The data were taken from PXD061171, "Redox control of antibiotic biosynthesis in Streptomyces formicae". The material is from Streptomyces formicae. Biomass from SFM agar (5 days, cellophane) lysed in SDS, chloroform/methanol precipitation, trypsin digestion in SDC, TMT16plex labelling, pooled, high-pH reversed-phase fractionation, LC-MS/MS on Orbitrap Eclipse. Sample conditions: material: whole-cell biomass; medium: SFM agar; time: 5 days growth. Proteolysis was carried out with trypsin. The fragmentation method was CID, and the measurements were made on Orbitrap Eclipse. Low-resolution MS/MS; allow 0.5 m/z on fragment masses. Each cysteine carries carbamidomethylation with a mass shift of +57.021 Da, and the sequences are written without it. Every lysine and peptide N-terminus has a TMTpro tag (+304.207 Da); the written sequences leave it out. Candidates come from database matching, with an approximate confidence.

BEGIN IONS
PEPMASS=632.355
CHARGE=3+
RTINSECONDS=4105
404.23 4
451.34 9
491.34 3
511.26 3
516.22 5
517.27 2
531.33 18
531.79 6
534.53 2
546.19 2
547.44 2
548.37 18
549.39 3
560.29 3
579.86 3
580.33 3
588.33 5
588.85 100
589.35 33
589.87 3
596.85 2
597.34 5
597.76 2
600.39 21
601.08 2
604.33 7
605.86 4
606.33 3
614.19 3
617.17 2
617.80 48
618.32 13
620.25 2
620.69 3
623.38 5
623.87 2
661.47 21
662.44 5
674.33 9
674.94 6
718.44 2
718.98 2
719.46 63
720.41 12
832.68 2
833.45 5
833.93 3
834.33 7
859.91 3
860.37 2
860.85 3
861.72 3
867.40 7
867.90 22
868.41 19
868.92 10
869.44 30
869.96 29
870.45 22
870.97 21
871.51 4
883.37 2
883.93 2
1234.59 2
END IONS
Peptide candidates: {"WIDDREDLPK": "99%"}
Formula: C73[13C]14H137N17[15N]4O25
Calculated monoisotopic mass: 1894.0446 Da
Intensity explained: 48%
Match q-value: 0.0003
Source protein: Aminopeptidase YpdF (MP-, MA-, MS-, AP-, NP-specific) (KY5_1775c, A0A291Q5N2)
Position in protein: 101-110
Species: Streptomyces formicae
Neutral mass: 1894.043 Da
Order not fixed by the main ion series: D4-E6
Interpreted peaks:
y1: 451.34
b1: 491.34
y6^2 or y2-17: 531.33
y2: 548.37
y2 M+1: 549.39
b6^2: 560.29
y7^2: 588.85
b2: 604.33
b7^2: 617.80
y3: 661.47
y3 M+1: 662.44
b8^2: 674.33
b3: 719.46
b3 M+1: 720.41
b7: 1234.59